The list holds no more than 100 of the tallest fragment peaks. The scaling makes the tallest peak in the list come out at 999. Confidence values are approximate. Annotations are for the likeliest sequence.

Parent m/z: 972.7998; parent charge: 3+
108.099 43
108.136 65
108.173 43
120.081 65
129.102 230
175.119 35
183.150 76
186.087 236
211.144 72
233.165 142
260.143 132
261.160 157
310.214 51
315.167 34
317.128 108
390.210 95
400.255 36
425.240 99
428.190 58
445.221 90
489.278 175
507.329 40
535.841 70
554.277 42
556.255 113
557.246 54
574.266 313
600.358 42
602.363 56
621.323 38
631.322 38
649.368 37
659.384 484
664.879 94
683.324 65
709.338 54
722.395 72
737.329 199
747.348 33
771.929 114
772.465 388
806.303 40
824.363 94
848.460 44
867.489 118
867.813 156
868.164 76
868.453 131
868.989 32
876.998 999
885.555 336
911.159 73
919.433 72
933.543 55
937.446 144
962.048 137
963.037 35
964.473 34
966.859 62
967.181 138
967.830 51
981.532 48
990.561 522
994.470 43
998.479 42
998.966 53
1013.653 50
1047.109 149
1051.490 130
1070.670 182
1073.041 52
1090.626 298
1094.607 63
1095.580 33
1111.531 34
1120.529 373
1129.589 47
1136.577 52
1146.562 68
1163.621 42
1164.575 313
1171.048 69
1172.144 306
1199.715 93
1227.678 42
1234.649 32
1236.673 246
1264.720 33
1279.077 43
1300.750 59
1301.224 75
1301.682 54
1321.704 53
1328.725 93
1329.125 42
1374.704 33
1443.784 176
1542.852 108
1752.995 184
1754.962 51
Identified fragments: y6 649.368 | y10 1163.621 | y11 +A 1234.649 | y18++ 998.479 | y20++ +PF 1120.529 | y21++ +T 1171.048 | y23++ +DT 1279.077 | b2 +FL 261.160 | y1-H2O 129.102 | y20-H2O++ 1111.531 | a2 233.165 | imm F 120.081
Putative peptide: FLVDTTPFSDDEDLSAEEQKALNGFK
ID confidence: 80%

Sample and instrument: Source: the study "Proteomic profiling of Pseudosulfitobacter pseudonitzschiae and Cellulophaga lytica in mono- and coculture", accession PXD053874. Organisms in this study: Cellulophaga lytica and Pseudosulfitobacter pseudonitzschiae. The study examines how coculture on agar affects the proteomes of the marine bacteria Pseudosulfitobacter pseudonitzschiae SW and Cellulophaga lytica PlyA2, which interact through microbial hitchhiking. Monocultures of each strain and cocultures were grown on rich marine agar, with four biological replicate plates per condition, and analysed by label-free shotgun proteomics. Conditions of this sample: material: cells from agar colonies; medium: RMAR agar (1.2% agar). Proteins were proteolysed with trypsin. Instrument = Orbitrap Exploris 480; fragmentation = HCD.